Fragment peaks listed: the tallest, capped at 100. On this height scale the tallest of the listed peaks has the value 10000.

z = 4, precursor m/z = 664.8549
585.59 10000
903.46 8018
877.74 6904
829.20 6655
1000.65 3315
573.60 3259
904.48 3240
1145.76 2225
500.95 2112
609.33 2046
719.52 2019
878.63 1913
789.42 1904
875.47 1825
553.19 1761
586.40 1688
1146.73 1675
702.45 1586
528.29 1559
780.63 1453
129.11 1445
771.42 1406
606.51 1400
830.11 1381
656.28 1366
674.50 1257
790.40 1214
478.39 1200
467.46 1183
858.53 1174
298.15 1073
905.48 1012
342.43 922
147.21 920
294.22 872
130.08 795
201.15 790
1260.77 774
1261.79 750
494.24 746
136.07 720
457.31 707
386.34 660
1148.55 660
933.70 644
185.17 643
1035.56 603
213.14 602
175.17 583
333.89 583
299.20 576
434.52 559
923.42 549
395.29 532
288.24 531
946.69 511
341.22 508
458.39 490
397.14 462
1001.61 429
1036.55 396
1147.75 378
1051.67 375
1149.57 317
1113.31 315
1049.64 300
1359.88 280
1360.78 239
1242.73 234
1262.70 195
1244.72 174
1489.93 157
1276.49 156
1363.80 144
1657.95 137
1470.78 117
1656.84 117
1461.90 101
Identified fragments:
y1: 147.21
y2: 294.22
b8²⁺: 395.29
b4: 457.31
y8²⁺: 467.46
y4: 478.39
b10²⁺: 500.95
b5: 528.29
y15³⁺: 553.19
y10²⁺: 573.60
y5: 606.51
a7: 674.50
b7: 702.45
y6: 719.52
b8-H2O: 771.42
y14²⁺: 780.63
b8: 789.42
b8 M+1: 790.40
y15²⁺: 829.20
a9: 875.47
y16²⁺: 877.74
b9: 903.46
b9 M+1: 904.48
y8: 933.70
b10: 1000.65
b10 M+1: 1001.61
y10: 1145.76
y10 M+1: 1146.73
y11-H2O: 1242.73
y11: 1260.77
y11 M+1: 1261.79
y12: 1359.88
y12 M+1: 1360.78
Putative peptide: RVNSASSSNPPAEVDPDTILKALFK
Probability: 99%
Molecular formula: C116H190N32O39
Matched intensity: 62%
Cleavages seen: 16 of 24
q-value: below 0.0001
Organism: Homo sapiens
Order not shown by the fragments: R1-S4, A12-E13, P16-D17, T18-I19, A22-L23

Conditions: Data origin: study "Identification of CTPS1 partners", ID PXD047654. Sample source (organism): Homo sapiens. The study asks which proteins associate with the CTP synthetase CTPS1. GFP-tagged CTPS1 or GFP alone was stably expressed in CTPS1-knockout HEK293T cells and pulled down with anti-GFP beads for interactor identification by LC-MS/MS, with four independent samples per bait. Sample conditions: strain: HEK293T; material: cells; extract: GFP-Trap immunoprecipitate, on-bead tryptic digest. Proteins were proteolysed with trypsin. Mass spectrometer Orbitrap Fusion, fragmentation HCD. Fragments were measured at unit resolution, so match them within 0.5 m/z.